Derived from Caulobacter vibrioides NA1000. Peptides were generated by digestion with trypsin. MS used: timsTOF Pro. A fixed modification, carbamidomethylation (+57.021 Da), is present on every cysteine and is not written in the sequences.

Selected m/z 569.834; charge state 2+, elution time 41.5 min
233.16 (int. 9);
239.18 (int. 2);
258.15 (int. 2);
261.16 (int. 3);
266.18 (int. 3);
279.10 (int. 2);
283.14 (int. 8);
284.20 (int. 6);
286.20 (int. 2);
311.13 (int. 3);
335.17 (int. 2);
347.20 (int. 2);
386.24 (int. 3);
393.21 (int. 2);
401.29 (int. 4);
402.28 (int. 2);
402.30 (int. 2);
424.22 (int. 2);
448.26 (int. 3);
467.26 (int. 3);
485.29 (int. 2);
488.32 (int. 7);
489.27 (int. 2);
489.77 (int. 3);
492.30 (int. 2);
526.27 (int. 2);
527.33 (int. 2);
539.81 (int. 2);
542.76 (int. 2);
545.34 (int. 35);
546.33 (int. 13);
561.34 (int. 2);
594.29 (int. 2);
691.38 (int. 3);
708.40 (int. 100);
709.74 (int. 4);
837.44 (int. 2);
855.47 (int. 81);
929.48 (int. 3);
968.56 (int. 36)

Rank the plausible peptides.
AVLFYGSILR
Conf.: almost certain
Runners-up: nothing close

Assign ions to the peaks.
- 401.29: y3 +ILR
- 488.32: y4 +S
- 545.34: y5 +G
- 708.40: y6 +Y
- 855.47: y7 +F
- 968.56: y8 +L
- 284.20: b3 +AVL
- 527.33: y5-H2O
- 691.38: y6-NH3
- 266.18: b3-H2O
- 233.16: internal LF-CO
- 258.15: internal GSI
- 261.16: internal LF
- 424.22: internal LFY